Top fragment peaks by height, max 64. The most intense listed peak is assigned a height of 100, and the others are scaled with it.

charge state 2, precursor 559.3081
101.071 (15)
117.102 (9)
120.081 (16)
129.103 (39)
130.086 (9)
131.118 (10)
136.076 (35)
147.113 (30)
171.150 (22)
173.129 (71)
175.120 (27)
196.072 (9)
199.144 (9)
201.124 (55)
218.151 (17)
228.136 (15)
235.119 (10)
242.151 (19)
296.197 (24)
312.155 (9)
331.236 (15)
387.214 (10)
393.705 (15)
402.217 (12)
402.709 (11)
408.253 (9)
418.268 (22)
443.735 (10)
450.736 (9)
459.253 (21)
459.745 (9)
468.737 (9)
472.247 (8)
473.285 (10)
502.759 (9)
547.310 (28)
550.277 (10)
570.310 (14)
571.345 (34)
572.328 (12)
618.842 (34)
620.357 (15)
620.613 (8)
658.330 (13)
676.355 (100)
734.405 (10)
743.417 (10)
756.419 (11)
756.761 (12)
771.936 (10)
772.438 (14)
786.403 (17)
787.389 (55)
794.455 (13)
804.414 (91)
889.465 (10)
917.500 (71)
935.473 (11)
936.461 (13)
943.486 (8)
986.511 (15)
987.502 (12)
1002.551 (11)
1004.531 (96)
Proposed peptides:
#1 LSLQEESLAK (0.90)
PTMs: none
Error: -0.9 ppm
Protein: Rqc2 homolog RqcH (rqcH, A0A1M6BR34)
Location: 324-333
Assignments:
  101.07 imm. Q
  129.10 y1-H2O
  130.09 y1-NH3
  147.11 y1
  173.13 a2
  201.12 b2
  218.15 y2
  242.15 internal-LQ
  296.20 b3-H2O
  331.24 y3
  393.71 y7-H2O++
  402.71 y7++
  418.27 y4
  450.74 y8-NH3++
  459.25 y8++
  547.31 y5
  676.36 y6
  786.40 y7-H2O
  787.39 b7
  804.41 y7
  917.50 y8
  986.51 y9-H2O
  987.50 y9-NH3
  1004.53 y9

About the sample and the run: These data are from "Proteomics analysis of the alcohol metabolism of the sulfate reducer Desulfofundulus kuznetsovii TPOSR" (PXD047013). The sample comes from Desulfofundulus sp. TPOSR. Sample conditions: strain: TPOSR (DSM 110707); genome: GCF_011393055.1; material: cells; treatment: lactate (20 mM) as electron donor; time: mid-exponential phase. Cleavage enzyme: trypsin. Measured on Orbitrap Exploris 480 (HCD).